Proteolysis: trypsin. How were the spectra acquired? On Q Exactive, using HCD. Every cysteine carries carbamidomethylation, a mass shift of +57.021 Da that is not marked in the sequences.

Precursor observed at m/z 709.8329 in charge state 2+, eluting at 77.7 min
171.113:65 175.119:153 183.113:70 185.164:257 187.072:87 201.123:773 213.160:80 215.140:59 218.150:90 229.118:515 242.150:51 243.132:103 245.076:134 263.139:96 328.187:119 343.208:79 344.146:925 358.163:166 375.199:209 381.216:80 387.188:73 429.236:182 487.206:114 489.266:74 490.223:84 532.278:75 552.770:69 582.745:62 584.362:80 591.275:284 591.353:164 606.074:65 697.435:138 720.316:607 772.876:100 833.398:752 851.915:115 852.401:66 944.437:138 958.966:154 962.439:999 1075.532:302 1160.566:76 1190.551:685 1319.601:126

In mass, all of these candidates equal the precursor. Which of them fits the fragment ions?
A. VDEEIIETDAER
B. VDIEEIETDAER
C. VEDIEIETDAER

The answer is C. How many b and y ions does each candidate match? 9 for A, 9 for B and 12 for C.

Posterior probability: 0.99
Annotation: 175.119 y1 | 375.199 y3 | 490.223 y4 | 591.275 y5 | 720.316 y6 | 833.398 y7 | 962.439 y8 | 1075.532 y9 | 1190.551 y10 | 1319.601 y11 | 229.118 b2 | 344.146 b3 | 944.437 y8-H2O | 201.123 a2 | 187.072 int DA | 215.140 int IE-CO | 243.132 int IE | 245.076 int ED | 358.163 int EDI | 487.206 int EDIE